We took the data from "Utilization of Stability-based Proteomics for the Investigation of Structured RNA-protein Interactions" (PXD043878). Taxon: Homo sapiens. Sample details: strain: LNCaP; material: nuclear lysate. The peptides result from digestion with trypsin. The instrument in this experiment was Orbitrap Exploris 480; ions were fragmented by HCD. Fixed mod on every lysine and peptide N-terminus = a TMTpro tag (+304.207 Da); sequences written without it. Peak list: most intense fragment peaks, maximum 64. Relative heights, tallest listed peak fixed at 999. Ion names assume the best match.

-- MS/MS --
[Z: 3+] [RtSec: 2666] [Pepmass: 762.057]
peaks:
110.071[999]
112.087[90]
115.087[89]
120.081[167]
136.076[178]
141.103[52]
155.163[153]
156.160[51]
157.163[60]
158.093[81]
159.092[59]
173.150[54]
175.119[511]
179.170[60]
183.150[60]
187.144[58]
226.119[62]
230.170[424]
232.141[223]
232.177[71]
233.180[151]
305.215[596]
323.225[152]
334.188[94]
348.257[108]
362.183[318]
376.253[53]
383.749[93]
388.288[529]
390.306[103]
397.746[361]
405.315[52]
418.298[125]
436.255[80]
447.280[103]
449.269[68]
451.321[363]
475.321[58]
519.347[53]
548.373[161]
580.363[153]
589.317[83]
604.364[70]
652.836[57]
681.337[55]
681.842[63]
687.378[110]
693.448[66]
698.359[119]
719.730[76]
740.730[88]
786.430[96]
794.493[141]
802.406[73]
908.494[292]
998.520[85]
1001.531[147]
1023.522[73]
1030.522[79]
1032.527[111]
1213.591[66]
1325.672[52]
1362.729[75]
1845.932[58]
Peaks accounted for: 451.321: y1 +K; 580.363: y2 +E; 693.448: y3 +I; 794.493: y4 +T; 397.746: y4++; 436.255: b1 +M; 740.730: prec-CH4SO+++; 112.087: imm(R-NH3); 120.081: imm(F); 305.215: tag ion
Ranked matches:
1. MDRNVEM(ox)FM(ox)TIEK (confidence 80%)
2. M(ox)DRNVEM(ox)FMTIEK (confidence 5%)
3. anything else (confidence 15%)
Same sequence; the site is what is uncertain.